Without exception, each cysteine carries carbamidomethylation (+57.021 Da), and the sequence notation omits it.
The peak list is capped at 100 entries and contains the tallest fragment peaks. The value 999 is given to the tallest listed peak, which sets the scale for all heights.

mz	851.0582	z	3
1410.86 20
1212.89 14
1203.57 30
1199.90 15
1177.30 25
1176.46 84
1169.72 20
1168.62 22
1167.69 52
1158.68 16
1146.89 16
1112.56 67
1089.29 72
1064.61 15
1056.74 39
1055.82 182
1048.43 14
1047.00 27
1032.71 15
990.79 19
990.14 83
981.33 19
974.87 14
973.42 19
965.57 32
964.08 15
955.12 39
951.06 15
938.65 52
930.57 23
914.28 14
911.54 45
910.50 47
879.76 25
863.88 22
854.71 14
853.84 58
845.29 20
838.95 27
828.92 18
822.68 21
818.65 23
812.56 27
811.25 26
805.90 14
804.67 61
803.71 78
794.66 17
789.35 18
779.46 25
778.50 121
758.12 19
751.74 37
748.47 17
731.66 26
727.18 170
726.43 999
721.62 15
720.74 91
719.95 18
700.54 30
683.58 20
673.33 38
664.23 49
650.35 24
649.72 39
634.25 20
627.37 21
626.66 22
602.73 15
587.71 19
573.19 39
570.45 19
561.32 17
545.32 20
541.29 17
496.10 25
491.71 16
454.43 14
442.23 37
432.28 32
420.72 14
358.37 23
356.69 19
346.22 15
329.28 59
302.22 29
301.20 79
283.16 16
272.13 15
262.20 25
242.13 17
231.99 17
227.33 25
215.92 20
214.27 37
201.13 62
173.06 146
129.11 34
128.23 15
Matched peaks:
262.20 y2
432.28 y4
965.57 y8
990.14 y18++
1055.82 y19++
1176.46 y21++
201.13 b2
329.28 b3
442.23 b4
573.19 b5
650.35 b12++
778.50 y21-H2O+++
173.06 a2
301.20 a3
First choice: TVQIMAERPDGTMGVDECEAVSR
How sure: 0.99
Next best: none
Calculated monoisotopic mass: 2550.1513 Da; Precursor error: +0.6 ppm; Intensity explained: 23%; Backbone bonds with an ion: 8 of 22; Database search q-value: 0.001; Source protein: Ribosome maturation factor RimP (rimP, A9W685); Taxon: Methylorubrum extorquens; Neutral mass: 2550.153 Da; Order not fixed by the main ion series: T1-V2, A6-T12, M13-V15, D16-E19, A20-V21, S22-R23

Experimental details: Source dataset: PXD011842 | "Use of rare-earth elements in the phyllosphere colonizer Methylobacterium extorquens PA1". The biological source of the sample is Methylorubrum extorquens PA1. Recorded for this sample: strain: PA1; material: bacterial cells. Digestion of the proteins employed trypsin. Acquisition: HCD on Orbitrap Fusion. Fragments were measured at unit resolution, so match them within 0.5 m/z.